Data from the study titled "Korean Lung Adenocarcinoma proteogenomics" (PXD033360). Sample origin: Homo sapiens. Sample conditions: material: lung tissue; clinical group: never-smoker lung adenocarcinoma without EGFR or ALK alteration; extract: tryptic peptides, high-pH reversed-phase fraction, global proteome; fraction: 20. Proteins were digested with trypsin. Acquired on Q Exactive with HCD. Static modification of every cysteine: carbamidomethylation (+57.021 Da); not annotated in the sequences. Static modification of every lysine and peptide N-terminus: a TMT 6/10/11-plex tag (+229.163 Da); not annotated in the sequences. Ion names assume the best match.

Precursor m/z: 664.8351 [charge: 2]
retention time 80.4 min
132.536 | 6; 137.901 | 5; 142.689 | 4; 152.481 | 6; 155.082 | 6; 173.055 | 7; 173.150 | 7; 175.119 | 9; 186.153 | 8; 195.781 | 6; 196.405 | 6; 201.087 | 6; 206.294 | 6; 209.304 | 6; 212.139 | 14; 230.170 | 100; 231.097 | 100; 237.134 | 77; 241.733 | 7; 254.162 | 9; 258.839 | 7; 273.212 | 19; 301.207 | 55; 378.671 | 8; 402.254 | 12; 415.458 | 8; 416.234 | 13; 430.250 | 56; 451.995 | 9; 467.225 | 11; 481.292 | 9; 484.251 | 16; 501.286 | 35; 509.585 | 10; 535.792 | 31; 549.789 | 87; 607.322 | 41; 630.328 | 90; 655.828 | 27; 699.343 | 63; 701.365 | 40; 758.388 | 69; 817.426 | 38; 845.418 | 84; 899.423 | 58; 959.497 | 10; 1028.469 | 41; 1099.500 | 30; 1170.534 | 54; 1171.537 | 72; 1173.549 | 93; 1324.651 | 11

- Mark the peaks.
  y2 +PD	231.097
y4 +PR	484.251
y7 +AGS	699.343
y9 +AE	899.423
y10 +E	1028.469
b1 +A	301.207
b2 +E	430.250
b3 +A	501.286
b4 +E	630.328
b5 +A	701.365
b6 +G	758.388
b7 +S	845.418
b9^2 +PR	549.789
y4-NH3	467.225
a1	273.212
a2	402.254
a7	817.426
prec-H2O^2	655.828
int EA	201.087
int PR	254.162
whole tag	230.170

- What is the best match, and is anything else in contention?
  AEAEAGSPRPD 99%

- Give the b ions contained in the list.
  b1, b2, b3, b4, b5, b6, b7 and b9.

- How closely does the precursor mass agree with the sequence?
  Calculated m/z 664.8358 implies an error of -1.1 ppm.

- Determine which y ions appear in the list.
  y2, y4, y7, y9 and y10.